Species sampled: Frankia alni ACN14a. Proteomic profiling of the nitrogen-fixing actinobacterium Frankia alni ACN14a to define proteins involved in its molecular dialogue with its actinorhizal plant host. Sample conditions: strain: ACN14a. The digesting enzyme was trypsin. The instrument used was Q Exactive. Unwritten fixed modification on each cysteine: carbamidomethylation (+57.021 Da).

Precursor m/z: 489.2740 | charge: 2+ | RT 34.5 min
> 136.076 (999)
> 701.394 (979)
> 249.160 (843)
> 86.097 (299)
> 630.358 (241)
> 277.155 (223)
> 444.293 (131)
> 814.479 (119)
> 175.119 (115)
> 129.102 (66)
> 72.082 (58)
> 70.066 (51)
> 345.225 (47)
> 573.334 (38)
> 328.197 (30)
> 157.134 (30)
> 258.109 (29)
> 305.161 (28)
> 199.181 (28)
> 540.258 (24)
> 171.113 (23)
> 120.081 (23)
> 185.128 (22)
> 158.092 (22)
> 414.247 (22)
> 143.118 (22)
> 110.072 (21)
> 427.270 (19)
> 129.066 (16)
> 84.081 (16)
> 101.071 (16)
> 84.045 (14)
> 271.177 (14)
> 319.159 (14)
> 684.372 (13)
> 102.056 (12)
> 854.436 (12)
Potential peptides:
1) YLAGEVGIR, 99%
PTMs: none | Chemical formula: C44H72N12O13 | Calculated mass: 976.5342 Da | Precursor mass error: -0.7 ppm | Bonds covered: 7 of 8 | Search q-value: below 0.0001 | Neutral mass: 976.533 Da | Order taken from the database: G7-I8
Peak annotations:
> 136.076 (999) <Y immonium>
> 701.394 (979) <y_7>
> 249.160 (843) <a_2>
> 86.097 (299) <L/I immonium>
> 630.358 (241) <y_6>
> 277.155 (223) <b_2>
> 444.293 (131) <y_4>
> 814.479 (119) <y_8>
> 175.119 (115) <y_1>
> 129.102 (66) <none>
> 72.082 (58) <V immonium>
> 70.066 (51) <none>
> 345.225 (47) <y_3>
> 573.334 (38) <y_5>
> 328.197 (30) <y_3-NH3>
> 157.134 (30) <LA-CO internal>
> 258.109 (29) <AGE internal>
> 305.161 (28) <none>
> 199.181 (28) <none>
> 540.258 (24) <none>
> 171.113 (23) <GI internal>
> 120.081 (23) <none>
> 185.128 (22) <LA internal>
> 158.092 (22) <y_1-NH3>
> 414.247 (22) <none>
> 143.118 (22) <GI-CO internal>
> 110.072 (21) <none>
> 427.270 (19) <y_4-NH3>
> 129.066 (16) <AG internal>
> 84.081 (16) <none>
> 101.071 (16) <AG-CO internal>
> 84.045 (14) <E-H2O immonium>
> 271.177 (14) <y_2-NH3>
> 319.159 (14) <none>
> 684.372 (13) <y_7-NH3>
> 102.056 (12) <E immonium>
> 854.436 (12) <none>